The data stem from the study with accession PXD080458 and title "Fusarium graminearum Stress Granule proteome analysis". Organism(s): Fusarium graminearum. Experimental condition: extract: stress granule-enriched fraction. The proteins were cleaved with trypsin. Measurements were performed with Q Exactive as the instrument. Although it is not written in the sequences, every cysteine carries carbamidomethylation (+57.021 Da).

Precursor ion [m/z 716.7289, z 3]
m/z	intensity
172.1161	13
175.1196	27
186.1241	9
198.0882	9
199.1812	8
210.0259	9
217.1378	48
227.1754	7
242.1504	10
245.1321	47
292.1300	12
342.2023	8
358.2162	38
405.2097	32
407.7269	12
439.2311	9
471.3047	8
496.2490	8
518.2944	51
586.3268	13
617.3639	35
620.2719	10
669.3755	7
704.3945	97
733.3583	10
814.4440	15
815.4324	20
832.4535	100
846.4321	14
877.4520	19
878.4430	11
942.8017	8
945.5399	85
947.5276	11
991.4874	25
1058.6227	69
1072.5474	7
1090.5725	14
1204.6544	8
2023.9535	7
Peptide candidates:
* MLLLDYQNVLIQSVLTER: 0.99
Modifications: none; Formula: C96H162N24O29S; Monoisotopic mass: 2147.1660 Da; Mass error: -0.5 ppm; Share of listed intensity explained: 85%; Bonds covered: 14 of 17; Protein match: Arp2/3 complex 34 kDa subunit (FUG_LOCUS244923, A0A4U9ER27); Order not shown by the fragments: M1-L2, Y6-Q7, T16-E17
Marked peaks:
175.1196 y(1)
199.1812 internal LL-CO
217.1378 a(2)
227.1754 internal LL
242.1504 internal IQ
245.1321 b(2)
292.1300 internal YQ
342.2023 internal LLD
358.2162 b(3)
405.2097 y(3)
407.7269 y(7)-H2O²⁺
471.3047 b(4)
518.2944 y(4)
586.3268 b(5)
617.3639 y(5)
704.3945 y(6)
814.4440 y(7)-H2O
815.4324 y(7)-NH3
832.4535 y(7)
877.4520 b(7)
945.5399 y(8)
991.4874 b(8)
1058.6227 y(9)
1072.5474 b(9)-H2O
1090.5725 b(9)